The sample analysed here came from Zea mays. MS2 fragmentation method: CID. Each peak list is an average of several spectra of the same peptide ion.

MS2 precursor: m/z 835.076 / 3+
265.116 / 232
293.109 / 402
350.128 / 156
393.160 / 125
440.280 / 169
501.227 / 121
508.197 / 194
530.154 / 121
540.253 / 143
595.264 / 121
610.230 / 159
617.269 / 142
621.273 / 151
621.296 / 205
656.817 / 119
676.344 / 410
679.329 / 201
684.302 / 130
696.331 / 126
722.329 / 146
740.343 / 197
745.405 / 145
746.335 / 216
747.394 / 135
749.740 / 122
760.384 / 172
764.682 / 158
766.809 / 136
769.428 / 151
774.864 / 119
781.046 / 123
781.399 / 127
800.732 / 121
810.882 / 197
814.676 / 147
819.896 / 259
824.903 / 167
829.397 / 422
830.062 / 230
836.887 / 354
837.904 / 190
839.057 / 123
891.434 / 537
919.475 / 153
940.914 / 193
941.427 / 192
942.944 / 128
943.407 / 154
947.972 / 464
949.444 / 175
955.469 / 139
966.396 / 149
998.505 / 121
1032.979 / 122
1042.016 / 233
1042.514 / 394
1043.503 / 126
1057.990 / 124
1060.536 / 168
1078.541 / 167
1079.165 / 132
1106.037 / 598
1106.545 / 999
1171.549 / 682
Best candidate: YEGASTLYGPHTLSAYIQEFQK, probability 0.90
Mods: none | Formula: C115H167N27O36 | Monoisotopic mass: 2502.2067 Da | Matched intensity: 41% | Bonds covered: 9 of 21 | Order not fixed by the main ion series: Y1-E2, Y8-G9, P10-A15, Y16-I17, Q18-K22
Peak annotations: 679.329 y5+, 955.469 y7+, 781.399 y13++, 891.434 y15++, 947.972 y16++, 998.505 y17++, 1042.016 y18++, 1106.037 y20++, 293.109 b2+, 350.128 b3+, 508.197 b5+, 722.329 b7+, 774.864 b15++, 1032.979 b19-NH3++, 265.116 a2+, 829.397 precursor-NH3+++, 1042.514 y18++ 13C, 1106.545 y20++ 13C